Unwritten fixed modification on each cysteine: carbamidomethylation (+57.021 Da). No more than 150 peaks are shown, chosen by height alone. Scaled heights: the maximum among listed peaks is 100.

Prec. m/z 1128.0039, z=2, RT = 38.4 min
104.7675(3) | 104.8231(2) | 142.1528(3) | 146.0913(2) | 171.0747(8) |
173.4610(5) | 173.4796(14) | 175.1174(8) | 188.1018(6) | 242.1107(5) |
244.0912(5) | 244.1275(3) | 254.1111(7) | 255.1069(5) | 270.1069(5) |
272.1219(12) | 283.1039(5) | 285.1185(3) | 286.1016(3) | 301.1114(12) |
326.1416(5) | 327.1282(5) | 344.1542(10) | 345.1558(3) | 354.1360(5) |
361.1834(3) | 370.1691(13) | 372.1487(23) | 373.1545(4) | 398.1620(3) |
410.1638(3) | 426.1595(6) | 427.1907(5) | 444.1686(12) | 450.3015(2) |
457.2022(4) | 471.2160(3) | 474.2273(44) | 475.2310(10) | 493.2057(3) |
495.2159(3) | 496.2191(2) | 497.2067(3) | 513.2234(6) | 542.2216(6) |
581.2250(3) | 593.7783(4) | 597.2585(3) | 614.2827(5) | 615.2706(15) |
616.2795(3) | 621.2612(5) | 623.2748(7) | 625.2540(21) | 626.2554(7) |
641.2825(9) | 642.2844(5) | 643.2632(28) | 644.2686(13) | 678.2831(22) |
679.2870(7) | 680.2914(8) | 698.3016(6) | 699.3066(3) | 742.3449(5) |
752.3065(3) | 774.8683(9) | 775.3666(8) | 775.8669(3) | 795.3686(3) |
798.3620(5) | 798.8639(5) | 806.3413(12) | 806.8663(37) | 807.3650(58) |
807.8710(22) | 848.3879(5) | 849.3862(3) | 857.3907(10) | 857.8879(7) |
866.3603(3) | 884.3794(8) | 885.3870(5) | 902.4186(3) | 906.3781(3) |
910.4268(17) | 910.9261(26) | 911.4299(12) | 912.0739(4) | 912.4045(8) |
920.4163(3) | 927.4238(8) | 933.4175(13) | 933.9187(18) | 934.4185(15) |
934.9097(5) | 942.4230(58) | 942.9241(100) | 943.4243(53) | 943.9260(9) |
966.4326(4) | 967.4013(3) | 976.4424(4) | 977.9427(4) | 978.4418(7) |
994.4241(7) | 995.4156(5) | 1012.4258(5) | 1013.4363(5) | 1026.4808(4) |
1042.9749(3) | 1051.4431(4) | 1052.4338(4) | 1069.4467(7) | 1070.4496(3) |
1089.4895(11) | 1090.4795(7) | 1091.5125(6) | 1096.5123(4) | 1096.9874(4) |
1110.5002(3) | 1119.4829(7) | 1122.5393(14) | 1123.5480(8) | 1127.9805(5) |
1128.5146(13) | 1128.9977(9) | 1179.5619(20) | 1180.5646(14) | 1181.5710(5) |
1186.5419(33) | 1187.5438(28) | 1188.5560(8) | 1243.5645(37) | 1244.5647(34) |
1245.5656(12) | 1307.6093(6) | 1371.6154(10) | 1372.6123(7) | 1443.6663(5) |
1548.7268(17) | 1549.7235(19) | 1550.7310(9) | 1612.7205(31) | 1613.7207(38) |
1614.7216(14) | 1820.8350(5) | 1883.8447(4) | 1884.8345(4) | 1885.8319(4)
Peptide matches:
#1 GDAGAP(ox)GTP(ox)GAQGPP(ox)GLQGM(ox)P(ox)GER: moderate
Precursor neutral mass: 2253.993 Da
Ion assignments:
internal P(ox)G: 171.0747
y1: 175.1174
internal GAP(ox): 242.1107
b3: 244.0912
internal P(ox)GT-18: 254.1111
internal P(ox)GT: 272.1219
b4-18: 283.1039
b4: 301.1114
y3-17: 344.1542
y3-17+i: 345.1558
b5-18: 354.1360
y3: 361.1834
internal P(ox)GAQ: 370.1691
b5: 372.1487
b5+i: 373.1545
internal P(ox)GAQG: 427.1907
y4-17: 457.2022
y4: 474.2273
y4+i: 475.2310
internal P(ox)GTP(ox)GA: 513.2234
b7: 542.2216
y6-64: 614.2827
a8: 615.2706
a8+i: 616.2795
y5: 621.2612
b8-18: 625.2540
b8-18+i: 626.2554
b8: 643.2632
b8+i: 644.2686
y6: 678.2831
y6+i: 679.2870
y7-64: 742.3449
y16-64^2: 774.8683
y16-64^2+i: 775.3666
y16-64^2+2i: 775.8669
y7: 806.3413
y16^2: 806.8663
y16^2+i: 807.3650
y16^2+2i: 807.8710
y17-18^2: 848.3879
y17^2: 857.3907
y17^2+i: 857.8879
b11-18: 866.3603
y19-64^2: 910.4268
y19-64^2+i: 910.9261
y19-64^2+2i: 911.4299
y19-18^2: 933.4175
y19-17^2: 933.9187
y19-17^2+i: 934.4185
y19^2: 942.4230
y19^2+i: 942.9241
y19^2+2i: 943.4243
y19^2+3i: 943.9260
y9: 976.4424
y20^2: 977.9427
y20^2+i: 978.4418
b12-18: 994.4241
b12: 1012.4258
b12+i: 1013.4363
b13-18: 1051.4431
b13: 1069.4467
b13+i: 1070.4496
y10: 1089.4895
y23-18^2: 1090.4795
prec-17^2: 1119.4829
y11-64: 1122.5393
y11-64+i: 1123.5480
y12-64: 1179.5619
y12-64+i: 1180.5646
y12-64+2i: 1181.5710
y11: 1186.5419
y11+i: 1187.5438
y11+2i: 1188.5560
y12: 1243.5645
y12+i: 1244.5647
y12+2i: 1245.5656
y13: 1371.6154
y13+i: 1372.6123
y16-64: 1548.7268
y16-64+i: 1549.7235
y16-64+2i: 1550.7310
y16: 1612.7205
y16+i: 1613.7207
y16+2i: 1614.7216
y19: 1883.8447
y19+i: 1884.8345
y19+2i: 1885.8319

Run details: Species of origin: Labeo rohita. Recorded for this sample: material: intestine tissue; treatment: vehicle (PBS injection); time: 48 hours post infection. The enzyme used for digestion was trypsin. Mass spectrometer Orbitrap Fusion, fragmentation HCD.